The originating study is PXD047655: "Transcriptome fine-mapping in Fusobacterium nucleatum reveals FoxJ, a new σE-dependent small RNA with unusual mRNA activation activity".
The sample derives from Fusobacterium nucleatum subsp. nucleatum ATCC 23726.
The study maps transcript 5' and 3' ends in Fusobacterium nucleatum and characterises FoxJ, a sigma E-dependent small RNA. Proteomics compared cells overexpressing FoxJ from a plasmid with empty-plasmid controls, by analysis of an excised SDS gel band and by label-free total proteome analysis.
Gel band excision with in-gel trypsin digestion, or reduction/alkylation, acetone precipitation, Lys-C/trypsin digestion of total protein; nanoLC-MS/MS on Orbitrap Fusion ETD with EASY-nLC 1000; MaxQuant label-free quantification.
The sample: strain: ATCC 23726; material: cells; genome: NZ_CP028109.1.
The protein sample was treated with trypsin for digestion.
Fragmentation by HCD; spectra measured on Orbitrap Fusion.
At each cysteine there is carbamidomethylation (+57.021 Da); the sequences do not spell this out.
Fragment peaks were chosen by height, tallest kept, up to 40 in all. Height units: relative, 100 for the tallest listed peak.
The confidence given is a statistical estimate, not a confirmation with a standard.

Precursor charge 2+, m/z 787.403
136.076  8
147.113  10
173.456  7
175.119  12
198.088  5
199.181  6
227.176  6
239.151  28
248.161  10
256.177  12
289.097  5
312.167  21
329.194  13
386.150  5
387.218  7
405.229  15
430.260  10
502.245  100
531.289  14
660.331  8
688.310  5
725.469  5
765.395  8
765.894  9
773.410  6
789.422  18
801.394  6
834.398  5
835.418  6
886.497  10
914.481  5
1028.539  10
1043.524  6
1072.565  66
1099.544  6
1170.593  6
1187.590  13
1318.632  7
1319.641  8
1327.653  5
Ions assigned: y1 +R 175.119, y3 +PG 329.194, y5 +TT 531.289, y6 +E 660.331, y7 +I 773.410, y8 +L 886.497, y10 +GE 1072.565, y11 +N(deam) 1187.590, y12 +M 1318.632, b2 +VR 256.177, b3 +M 387.218, b4 +N(deam) 502.245, b6 +GE 688.310, b7 +L 801.394, b8 +I 914.481, b9 +E 1043.524, y3-NH3 312.167, b2-NH3 239.151, int(LI-CO) 199.181, int(LI) 227.176, y12 13C 1319.641
Suggested sequence: VRMN(deam)GELIETTPGR
Assignment confidence: high, 99%
Mods: deamidation on N4 | Elemental formula: C65H112N20O23S | Calculated monoisotopic mass: 1572.7930 Da | From protein: DNA-directed RNA polymerase subunit beta' (rpoC, Q8RHI7) | Taxon: Fusobacterium nucleatum | Observed mass: 1572.791 Da | Order taken from the database: V1-R2, G5-E6, P12-G13